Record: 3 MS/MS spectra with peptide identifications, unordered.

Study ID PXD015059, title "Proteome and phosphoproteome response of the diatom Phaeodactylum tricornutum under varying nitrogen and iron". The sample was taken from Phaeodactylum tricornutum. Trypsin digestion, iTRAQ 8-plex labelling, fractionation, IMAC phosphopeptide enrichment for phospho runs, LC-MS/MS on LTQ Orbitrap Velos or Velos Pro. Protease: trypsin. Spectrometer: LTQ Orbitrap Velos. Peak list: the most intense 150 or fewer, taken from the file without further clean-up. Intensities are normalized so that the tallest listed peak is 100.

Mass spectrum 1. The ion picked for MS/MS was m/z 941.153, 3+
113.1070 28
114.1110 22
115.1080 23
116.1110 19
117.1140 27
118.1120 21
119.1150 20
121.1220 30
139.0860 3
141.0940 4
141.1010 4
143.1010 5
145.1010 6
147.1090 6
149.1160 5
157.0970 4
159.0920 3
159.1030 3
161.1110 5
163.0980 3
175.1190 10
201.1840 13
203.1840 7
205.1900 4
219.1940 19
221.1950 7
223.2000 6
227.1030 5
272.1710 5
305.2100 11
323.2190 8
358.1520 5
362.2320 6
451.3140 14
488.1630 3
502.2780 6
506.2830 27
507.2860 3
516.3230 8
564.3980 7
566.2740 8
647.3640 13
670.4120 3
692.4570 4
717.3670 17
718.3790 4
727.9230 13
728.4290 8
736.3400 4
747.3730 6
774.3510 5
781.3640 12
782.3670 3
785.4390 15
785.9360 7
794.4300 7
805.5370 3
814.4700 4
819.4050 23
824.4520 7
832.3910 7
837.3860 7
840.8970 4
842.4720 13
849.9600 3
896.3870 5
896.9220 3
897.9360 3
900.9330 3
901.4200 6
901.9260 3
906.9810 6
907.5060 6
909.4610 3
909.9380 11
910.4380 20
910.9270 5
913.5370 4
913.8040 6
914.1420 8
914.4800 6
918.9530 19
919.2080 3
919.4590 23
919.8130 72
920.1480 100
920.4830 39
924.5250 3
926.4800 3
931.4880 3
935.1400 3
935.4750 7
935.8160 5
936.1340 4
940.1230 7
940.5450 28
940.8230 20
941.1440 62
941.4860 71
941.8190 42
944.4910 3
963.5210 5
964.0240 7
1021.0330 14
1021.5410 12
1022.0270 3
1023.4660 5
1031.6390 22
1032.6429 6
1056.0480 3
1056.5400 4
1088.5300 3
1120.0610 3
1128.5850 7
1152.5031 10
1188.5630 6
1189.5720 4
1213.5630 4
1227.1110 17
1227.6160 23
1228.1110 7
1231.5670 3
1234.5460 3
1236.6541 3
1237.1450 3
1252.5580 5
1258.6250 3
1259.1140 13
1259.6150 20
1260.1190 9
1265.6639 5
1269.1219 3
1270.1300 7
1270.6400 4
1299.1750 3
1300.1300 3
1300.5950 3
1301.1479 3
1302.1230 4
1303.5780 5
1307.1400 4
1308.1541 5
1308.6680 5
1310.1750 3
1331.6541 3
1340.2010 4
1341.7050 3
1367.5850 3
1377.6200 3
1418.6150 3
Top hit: (itraq8)-GGLDFLK(itraq8)DDENIN(deam)SQPFM(ox)R
Confidence in the match: 0.95
Share of listed intensity explained: 55%
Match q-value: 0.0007
Order taken from the database: G2-D4, S14-Q15, P16-M18
Ion assignments:
- y1, 175.1190
- y4, 566.2740
- y6, 781.3640
- y7, 896.3870
- y10, 1252.5580
- y11, 1367.5850
- b1, 362.2320
- b4, 647.3640
- b5, 794.4300
- b6, 907.5060
- b7^2, 670.4120
- b8^2, 727.9230
- b9^2, 785.4390
- b10^2, 849.9600
- b11^2, 906.9810
- b12^2, 963.5210
- b13^2, 1021.0330
- b15^2, 1128.5850
- y4-CH4SO, 502.2780
- y6-CH4SO, 717.3670
- y7-CH4SO, 832.3910
- y10-CH4SO, 1188.5630
- y10-H2O, 1234.5460
- y11-CH4SO, 1303.5780
- y12-CH4SO, 1418.6150
- b14-NH3^2, 1056.0480
- b15-NH3^2, 1120.0610
- precursor-CH4SO^3, 919.8130
- precursor-H2O^3, 935.1400
- precursor-NH3^3, 935.4750
- precursor^3, 941.1440
- tag ion, 305.2100
- reporter ion, 113.1070
- reporter ion, 114.1110
- reporter ion, 115.1080
- reporter ion, 116.1110
- reporter ion, 117.1140
- reporter ion, 118.1120
- reporter ion, 119.1150
- reporter ion, 121.1220
- b8^2 isotope, 728.4290
- y6 isotope, 782.3670
- b9^2 isotope, 785.9360
- precursor-CH4SO^3 isotope, 920.1480
- precursor-CH4SO^3 2nd isotope, 920.4830
- precursor-NH3^3 isotope, 935.8160
- precursor^3 isotope, 941.4860
- precursor^3 2nd isotope, 941.8190
- b12^2 isotope, 964.0240
- b13^2 isotope, 1021.5410
- y10-CH4SO isotope, 1189.5720

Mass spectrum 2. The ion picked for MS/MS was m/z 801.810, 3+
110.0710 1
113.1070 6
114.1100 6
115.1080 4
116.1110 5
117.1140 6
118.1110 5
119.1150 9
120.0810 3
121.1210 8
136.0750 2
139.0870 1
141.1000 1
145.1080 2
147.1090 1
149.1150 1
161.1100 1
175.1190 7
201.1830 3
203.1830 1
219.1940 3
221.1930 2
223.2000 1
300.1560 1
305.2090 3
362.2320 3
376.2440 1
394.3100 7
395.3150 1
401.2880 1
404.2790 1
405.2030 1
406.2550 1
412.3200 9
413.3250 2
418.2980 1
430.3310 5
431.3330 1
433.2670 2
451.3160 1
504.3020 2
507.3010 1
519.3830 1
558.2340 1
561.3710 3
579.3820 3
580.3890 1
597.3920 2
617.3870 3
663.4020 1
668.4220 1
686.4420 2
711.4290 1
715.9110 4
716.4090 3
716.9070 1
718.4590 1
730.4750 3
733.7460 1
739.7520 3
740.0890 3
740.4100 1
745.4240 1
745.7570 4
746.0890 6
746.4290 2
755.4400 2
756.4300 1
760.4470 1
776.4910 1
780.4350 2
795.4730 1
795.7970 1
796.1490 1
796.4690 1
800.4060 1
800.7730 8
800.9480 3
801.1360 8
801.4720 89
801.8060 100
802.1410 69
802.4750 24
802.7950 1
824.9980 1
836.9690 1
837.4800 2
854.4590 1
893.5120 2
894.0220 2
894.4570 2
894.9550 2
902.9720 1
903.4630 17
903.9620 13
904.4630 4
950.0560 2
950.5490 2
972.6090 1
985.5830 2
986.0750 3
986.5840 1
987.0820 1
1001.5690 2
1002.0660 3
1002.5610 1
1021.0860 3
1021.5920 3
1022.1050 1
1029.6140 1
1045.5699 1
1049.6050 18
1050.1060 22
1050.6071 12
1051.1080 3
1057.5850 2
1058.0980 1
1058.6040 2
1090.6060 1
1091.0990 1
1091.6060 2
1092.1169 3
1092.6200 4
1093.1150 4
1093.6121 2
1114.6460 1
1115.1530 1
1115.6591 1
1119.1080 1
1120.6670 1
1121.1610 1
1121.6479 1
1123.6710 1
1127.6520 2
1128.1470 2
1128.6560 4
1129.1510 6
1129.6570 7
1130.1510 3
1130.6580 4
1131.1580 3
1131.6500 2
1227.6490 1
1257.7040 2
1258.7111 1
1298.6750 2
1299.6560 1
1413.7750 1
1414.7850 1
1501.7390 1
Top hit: (itraq8)-GAALLLEGVTVYRGPAEILR selected as M+1
Confidence in the match: 0.99
Share of listed intensity explained: 66%
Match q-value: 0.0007
Order taken from the database: V9-R13, G14-E17
Ion assignments:
- y1, 175.1190
- y3, 401.2880
- y7, 755.4400
- y13^2, 715.9110
- y14^2, 780.4350
- y15^2, 836.9690
- y16^2, 893.5120
- y17^2, 950.0560
- y18^2, 985.5830
- y19^2, 1021.0860
- b1, 362.2320
- b2, 433.2670
- b3, 504.3020
- b4, 617.3870
- b5, 730.4750
- b7, 972.6090
- b8, 1029.6140
- b17^2, 1001.5690
- b19^2, 1114.6460
- y9-NH3, 1057.5850
- y11-NH3, 1257.7040
- y13-NH3, 1413.7750
- b18-NH3^2, 1049.6050
- precursor-H2O^3, 795.4730
- precursor-NH3^3, 795.7970
- precursor^3, 801.4720
- internal LEG, 300.1560
- imm. Y, 136.0750
- reporter ion, 113.1070
- reporter ion, 114.1100
- reporter ion, 115.1080
- reporter ion, 116.1110
- reporter ion, 117.1140
- reporter ion, 118.1110
- reporter ion, 119.1150
- reporter ion, 121.1210
- y13^2 isotope, 716.4090
- y13^2 2nd isotope, 716.9070
- precursor^3 isotope, 801.8060
- precursor^3 2nd isotope, 802.1410
- precursor^3 3rd isotope, 802.4750
- b17^2 isotope, 1002.0660
- b17^2 2nd isotope, 1002.5610
- y19^2 isotope, 1021.5920
- b18-NH3^2 isotope, 1050.1060
- b18-NH3^2 2nd isotope, 1050.6071
- b18-NH3^2 3rd isotope, 1051.1080
- b19^2 isotope, 1115.1530
- b19^2 2nd isotope, 1115.6591
- y11-NH3 isotope, 1258.7111
- y13-NH3 isotope, 1414.7850

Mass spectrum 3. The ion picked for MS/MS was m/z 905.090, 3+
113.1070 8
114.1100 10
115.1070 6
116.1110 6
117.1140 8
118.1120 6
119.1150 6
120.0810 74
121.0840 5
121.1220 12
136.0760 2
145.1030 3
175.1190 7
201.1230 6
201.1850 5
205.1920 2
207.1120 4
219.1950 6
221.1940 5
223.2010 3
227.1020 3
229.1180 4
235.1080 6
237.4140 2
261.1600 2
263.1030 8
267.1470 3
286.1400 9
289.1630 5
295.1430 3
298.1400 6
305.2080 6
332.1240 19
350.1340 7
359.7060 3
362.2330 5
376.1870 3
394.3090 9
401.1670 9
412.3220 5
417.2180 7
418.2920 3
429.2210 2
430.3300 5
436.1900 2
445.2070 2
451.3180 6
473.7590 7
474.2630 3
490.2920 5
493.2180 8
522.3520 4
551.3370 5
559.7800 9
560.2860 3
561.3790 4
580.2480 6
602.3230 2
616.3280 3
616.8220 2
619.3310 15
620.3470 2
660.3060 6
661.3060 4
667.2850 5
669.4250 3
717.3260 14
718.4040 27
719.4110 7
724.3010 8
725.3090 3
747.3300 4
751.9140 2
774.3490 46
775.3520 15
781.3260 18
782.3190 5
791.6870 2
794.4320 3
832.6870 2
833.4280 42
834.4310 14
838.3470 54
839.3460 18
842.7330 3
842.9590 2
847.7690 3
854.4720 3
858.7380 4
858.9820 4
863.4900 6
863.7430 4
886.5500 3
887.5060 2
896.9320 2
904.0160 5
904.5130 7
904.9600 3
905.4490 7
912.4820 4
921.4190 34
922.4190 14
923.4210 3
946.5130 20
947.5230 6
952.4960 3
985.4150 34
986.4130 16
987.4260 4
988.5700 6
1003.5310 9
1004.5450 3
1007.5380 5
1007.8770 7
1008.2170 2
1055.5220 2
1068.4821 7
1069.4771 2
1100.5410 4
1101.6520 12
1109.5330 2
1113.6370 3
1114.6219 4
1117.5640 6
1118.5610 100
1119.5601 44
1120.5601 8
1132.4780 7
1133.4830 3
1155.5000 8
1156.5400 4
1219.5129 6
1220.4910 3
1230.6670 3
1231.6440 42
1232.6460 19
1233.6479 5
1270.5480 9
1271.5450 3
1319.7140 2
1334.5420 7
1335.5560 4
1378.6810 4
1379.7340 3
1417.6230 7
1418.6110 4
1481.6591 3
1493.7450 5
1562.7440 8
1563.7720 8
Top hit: (itraq8)-GQEVDLGDIFDSFFGGGSSGM(ox)GGR selected as M+1
Confidence in the match: 0.99
Share of listed intensity explained: 69%
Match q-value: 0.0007
Order taken from the database: G20-M21
Ion assignments:
- y1, 175.1190
- y3, 289.1630
- y5, 493.2180
- y6, 580.2480
- y7, 667.2850
- y8, 724.3010
- y9, 781.3260
- y10, 838.3470
- y11, 985.4150
- y12, 1132.4780
- y13, 1219.5129
- y14, 1334.5420
- b1, 362.2330
- b2, 490.2920
- b3, 619.3310
- b4, 718.4040
- b5, 833.4280
- b6, 946.5130
- b7, 1003.5310
- b8, 1118.5610
- b9, 1231.6440
- b11, 1493.7450
- y5-CH4SO, 429.2210
- y8-CH4SO, 660.3060
- y9-CH4SO, 717.3260
- y10-CH4SO, 774.3490
- y11-CH4SO, 921.4190
- y12-CH4SO, 1068.4821
- y14-CH4SO, 1270.5480
- b8-H2O, 1100.5410
- b12-H2O, 1562.7440
- internal EV-CO, 201.1230
- internal SF-CO, 207.1120
- internal EV, 229.1180
- internal SF, 235.1080
- internal IF, 261.1600
- internal FD, 263.1030
- internal FF-CO, 267.1470
- internal DLG, 286.1400
- internal FF, 295.1430
- internal FDS-H2O, 332.1240
- internal FDS, 350.1340
- internal DIF, 376.1870
- internal DLGD, 401.1670
- reporter ion, 113.1070
- reporter ion, 114.1100
- reporter ion, 115.1070
- reporter ion, 116.1110
- reporter ion, 117.1140
- reporter ion, 118.1120
- reporter ion, 119.1150
- reporter ion, 121.1220
- y8-CH4SO isotope, 661.3060
- b4 isotope, 719.4110
- y8 isotope, 725.3090
- y10-CH4SO isotope, 775.3520
- b5 isotope, 834.4310
- y10 isotope, 839.3460
- y11-CH4SO isotope, 922.4190
- y11-CH4SO 2nd isotope, 923.4210
- b6 isotope, 947.5230
- y11 isotope, 986.4130
- y12-CH4SO isotope, 1069.4771
- b8 isotope, 1119.5601
- b8 2nd isotope, 1120.5601
- y12 isotope, 1133.4830
- b9 isotope, 1232.6460
- b9 2nd isotope, 1233.6479
- y14-CH4SO isotope, 1271.5450
- y14 isotope, 1335.5560